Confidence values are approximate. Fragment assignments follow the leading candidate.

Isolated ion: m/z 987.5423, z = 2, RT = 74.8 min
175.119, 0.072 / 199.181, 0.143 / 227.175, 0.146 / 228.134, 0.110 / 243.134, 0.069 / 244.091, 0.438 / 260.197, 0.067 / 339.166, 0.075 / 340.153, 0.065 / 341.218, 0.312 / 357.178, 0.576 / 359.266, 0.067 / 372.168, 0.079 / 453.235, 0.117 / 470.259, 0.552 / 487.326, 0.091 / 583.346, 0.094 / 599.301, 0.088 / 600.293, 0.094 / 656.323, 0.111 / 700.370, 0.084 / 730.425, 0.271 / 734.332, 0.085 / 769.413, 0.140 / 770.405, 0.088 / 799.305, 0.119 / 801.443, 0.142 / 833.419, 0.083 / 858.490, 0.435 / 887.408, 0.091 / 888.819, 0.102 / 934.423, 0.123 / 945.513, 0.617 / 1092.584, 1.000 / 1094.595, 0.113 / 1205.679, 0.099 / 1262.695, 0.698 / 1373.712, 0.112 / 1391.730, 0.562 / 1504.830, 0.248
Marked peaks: no assignments
Peptide: no reliable match

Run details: Digestion: trypsin. The peptide ions were fragmented by HCD; the mass spectrometer was Q Exactive HF.